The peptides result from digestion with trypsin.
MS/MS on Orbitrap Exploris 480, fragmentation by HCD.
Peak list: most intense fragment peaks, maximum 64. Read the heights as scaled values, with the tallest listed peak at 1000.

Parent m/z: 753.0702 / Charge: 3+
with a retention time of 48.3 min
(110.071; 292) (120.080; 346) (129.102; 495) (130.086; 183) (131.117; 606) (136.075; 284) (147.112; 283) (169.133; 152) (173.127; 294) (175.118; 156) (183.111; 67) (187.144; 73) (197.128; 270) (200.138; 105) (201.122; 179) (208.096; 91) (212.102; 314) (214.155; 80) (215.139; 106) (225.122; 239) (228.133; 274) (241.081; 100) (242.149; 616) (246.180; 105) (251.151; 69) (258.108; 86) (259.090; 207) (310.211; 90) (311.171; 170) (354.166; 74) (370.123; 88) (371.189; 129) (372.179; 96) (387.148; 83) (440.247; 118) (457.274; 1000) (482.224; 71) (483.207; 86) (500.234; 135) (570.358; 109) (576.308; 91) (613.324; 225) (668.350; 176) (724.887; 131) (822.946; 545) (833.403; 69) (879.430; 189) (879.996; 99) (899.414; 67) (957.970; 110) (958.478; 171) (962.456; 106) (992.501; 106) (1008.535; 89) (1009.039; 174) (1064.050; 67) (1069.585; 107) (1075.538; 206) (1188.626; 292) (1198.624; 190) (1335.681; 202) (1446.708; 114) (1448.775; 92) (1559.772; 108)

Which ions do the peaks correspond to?
y1 147.11
y2 246.18
y4 457.27
y5 570.36
y9 1069.59
y10 1198.62
y11 1335.68
y11++ 668.35
y12 1448.78
y12++ 724.89
y14++ 822.95
y17++ 1008.54
b2 242.15
b3 371.19
b4 500.23
b5 613.32
b10 1188.63
y1-H2O 129.10
y1-NH3 130.09
y4-NH3 440.25
y18-NH3++ 1064.05
b2-NH3 225.12
b3-NH3 354.17
b4-H2O 482.22
b4-NH3 483.21
a2 214.16
PV-CO internal 169.13
PV internal 197.13
PN internal 212.10
EE-H2O internal 241.08
LH internal 251.15
QE internal 258.11
EE internal 259.09
IPV internal 310.21
PNV internal 311.17
QEE internal 387.15
PVLHE internal 576.31
imm. H 110.07
y17++ 13C 1009.04

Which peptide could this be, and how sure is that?
LQEEIPVLHEEQELLPNVK
Match confidence: high, 99%
Lower-ranked matches: -